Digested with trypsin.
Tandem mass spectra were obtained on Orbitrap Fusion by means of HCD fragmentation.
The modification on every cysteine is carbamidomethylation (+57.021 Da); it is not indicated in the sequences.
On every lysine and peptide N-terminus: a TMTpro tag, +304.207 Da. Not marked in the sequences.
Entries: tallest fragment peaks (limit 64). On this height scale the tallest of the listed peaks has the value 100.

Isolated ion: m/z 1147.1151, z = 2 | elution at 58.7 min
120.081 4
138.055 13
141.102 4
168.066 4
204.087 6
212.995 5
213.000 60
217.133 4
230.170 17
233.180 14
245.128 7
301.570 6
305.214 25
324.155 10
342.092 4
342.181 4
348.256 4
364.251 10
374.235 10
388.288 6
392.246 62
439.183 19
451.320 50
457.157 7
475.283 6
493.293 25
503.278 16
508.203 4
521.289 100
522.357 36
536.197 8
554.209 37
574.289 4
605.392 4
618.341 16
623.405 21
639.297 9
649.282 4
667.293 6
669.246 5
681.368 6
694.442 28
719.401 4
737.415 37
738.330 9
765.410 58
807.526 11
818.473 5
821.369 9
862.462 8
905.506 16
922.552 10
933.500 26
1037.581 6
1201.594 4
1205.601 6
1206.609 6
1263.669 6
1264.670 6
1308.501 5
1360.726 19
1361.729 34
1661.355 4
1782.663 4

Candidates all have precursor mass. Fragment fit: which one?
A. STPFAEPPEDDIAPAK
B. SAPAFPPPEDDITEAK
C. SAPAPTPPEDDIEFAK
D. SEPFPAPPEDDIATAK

Best fit: D

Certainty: 99%
Marked peaks:
mz,ion
120.081,imm(F)
217.133,PF-CO internal
245.128,PF internal
305.214,cleaved tag
324.155,PPE internal
342.181,PFP internal
364.251,a1+
392.246,b1+
439.183,PPED internal
451.320,y1+
457.157,PEDD internal
493.293,a2+
503.278,b2-H2O+
521.289,b2+
522.357,y2+
554.209,PPEDD internal
605.392,y3-H2O+
618.341,b3+
623.405,y3+
667.293,PPEDDI internal
694.442,y4+
737.415,a4+
765.410,b4+
807.526,y5+
862.462,b5+
905.506,a6+
922.552,y6+
933.500,b6+
1037.581,y7+
1263.669,y9+
1264.670,y9+ iso1
1360.726,y10+